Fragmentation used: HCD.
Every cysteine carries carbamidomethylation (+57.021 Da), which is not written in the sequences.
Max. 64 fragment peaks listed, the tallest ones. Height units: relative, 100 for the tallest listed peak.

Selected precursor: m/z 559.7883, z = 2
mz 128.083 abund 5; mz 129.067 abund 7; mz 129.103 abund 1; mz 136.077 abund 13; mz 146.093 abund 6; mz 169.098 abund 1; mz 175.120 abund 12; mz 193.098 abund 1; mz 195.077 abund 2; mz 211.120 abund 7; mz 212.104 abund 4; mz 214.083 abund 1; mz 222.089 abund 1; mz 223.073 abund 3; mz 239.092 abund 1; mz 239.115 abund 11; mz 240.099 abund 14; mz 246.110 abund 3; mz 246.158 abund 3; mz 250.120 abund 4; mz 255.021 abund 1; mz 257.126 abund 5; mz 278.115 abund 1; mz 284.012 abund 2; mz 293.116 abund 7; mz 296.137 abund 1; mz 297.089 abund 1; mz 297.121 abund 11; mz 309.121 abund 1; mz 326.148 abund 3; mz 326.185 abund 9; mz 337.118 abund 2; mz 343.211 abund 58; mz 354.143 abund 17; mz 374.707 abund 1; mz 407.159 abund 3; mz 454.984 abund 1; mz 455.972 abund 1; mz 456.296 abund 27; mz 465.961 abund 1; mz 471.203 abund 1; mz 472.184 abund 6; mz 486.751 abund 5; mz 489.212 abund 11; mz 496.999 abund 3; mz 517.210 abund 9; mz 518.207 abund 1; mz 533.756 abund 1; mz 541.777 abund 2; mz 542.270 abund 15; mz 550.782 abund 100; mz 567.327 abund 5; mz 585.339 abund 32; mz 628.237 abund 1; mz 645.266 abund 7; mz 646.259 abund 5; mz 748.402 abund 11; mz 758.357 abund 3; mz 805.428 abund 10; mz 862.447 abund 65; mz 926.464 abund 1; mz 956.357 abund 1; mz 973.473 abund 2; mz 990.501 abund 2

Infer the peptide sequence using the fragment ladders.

Charge 2+ and m/z 559.7883 put the neutral mass of the precursor at 1117.562 Da.

y ions: C-terminus first, starting mass water plus a proton (19.018):
y1 175.120: +156.102 = R
y2 246.158: +71.038 = A
y3 343.211: +97.053 = P
y4 456.296: +113.085 = L/I
y5 585.339: +129.043 = E
y6 748.402: +163.063 = Y
y7 805.428: +57.026 = G
y8 862.447: +57.019 = G
y9 990.501: +128.054 = Q
Going from the last y ion to the whole peptide (MH+): 128.07 = Q

The matching sequence is QQGGYEIPAR, which has a calculated mass of 1117.552 Da. The masses do not tell L from I, so that choice is not read from the ladders.

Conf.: 99%
Assignments:
136.08: immonium Y
169.10: internal PA
175.12: y1
239.12: b2-H2O
240.10: b2-NH3
246.16: y2
257.13: b2
278.12: internal GGY
293.12: internal YE
296.14: b3-H2O
297.12: b3-NH3
326.19: y3-NH3
343.21: y3
354.14: b4-NH3
374.71: y6 2+
407.16: internal GGYE
456.30: y4
486.75: y9-H2O 2+
517.21: b5-NH3
550.78: precursor-H2O 2+
567.33: y5-H2O
585.34: y5
645.27: b6-H2O
646.26: b6-NH3
748.40: y6
758.36: b7-H2O
805.43: y7
862.45: y8
973.47: y9-NH3
990.50: y9